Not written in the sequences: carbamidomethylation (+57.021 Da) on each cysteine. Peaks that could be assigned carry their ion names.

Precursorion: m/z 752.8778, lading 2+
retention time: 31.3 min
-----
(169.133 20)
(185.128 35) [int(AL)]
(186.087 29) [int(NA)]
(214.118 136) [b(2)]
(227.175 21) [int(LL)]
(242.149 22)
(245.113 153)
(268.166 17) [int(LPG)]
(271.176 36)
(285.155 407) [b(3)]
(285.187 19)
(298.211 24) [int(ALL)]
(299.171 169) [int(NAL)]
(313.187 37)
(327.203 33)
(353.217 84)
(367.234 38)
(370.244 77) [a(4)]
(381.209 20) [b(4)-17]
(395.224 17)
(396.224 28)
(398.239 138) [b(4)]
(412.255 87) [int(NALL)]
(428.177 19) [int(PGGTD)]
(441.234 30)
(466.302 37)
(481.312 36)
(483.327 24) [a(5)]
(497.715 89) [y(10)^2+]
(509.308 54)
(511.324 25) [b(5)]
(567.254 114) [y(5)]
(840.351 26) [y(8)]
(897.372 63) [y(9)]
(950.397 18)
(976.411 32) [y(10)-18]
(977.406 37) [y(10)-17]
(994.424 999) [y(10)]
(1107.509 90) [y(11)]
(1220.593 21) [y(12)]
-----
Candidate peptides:
1. VNALLPGGTDTAM[+31.9898]GR | 85%
Calculated monoisotopic mass: 1503.7351 Da | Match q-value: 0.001 | Order not shown by the fragments: V1-N2, G8-D10, T11-R15

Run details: The peptides come from proteins digested with trypsin. Acquisition details: instrument Q Exactive, fragmentation HCD.